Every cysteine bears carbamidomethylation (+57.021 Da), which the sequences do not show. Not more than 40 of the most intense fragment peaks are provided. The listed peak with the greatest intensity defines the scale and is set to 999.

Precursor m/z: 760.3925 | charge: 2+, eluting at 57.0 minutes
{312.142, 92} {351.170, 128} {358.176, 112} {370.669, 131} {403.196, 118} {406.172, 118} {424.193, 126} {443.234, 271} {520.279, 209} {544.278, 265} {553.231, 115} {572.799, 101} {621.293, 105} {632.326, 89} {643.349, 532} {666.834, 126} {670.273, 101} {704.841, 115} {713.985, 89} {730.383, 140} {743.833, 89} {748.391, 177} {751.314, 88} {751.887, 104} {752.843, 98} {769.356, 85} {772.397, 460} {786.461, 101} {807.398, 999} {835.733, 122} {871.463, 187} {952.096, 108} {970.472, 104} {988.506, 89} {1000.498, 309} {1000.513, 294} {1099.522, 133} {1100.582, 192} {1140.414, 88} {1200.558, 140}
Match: GLSYVEVEVTGPNR [0.90]
PTMs: none
Share of listed intensity explained: 41%
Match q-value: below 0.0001
What each peak is: 443.234 = y4, 544.278 = y5, 643.349 = y6, 772.397 = y7, 871.463 = y8, 1000.513 = y9, 520.279 = b5, 748.391 = b7, 666.834 = y12-NH3 2+, 403.196 = b4-H2O, 730.383 = b7-H2O, 751.887 = precursor-NH3 2+

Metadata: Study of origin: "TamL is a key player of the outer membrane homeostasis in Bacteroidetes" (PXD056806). Origin (species): Flavobacterium johnsoniae. The protease here was trypsin. The experiment used timsTOF Pro as its mass spectrometer.